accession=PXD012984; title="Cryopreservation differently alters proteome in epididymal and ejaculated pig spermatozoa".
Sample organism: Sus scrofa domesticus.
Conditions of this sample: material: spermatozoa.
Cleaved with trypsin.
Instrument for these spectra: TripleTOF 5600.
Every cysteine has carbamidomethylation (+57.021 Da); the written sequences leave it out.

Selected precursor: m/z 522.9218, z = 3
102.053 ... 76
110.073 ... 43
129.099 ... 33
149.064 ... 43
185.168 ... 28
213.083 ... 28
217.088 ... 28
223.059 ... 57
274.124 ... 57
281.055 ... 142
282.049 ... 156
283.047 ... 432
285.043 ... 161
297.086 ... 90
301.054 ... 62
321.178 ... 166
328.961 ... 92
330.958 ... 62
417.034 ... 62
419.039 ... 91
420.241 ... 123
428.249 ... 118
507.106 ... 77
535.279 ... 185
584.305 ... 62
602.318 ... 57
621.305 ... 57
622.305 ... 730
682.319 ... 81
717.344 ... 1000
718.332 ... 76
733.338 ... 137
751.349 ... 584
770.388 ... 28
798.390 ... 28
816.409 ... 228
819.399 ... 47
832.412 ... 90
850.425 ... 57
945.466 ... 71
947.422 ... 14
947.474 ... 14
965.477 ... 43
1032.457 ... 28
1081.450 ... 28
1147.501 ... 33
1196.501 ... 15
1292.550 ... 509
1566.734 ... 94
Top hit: KGIESSDVESDVSSK
Confidence: almost certain, 99%
Mods: none | Error: +1.0 ppm | Bonds covered: 8 of 14
Fragment assignments:
ion	m/z
y3	321.178
y4	420.241
y5	535.279
y6	622.305
y7	751.349
y8	850.425
b4	428.249
b6	602.318
b7	717.344
b8	816.409
b9	945.466
b11	1147.501
y7-18	733.338
y8-18	832.412
y9-18	947.422
y13-18^2	682.319
b6-18	584.305
b8-18	798.390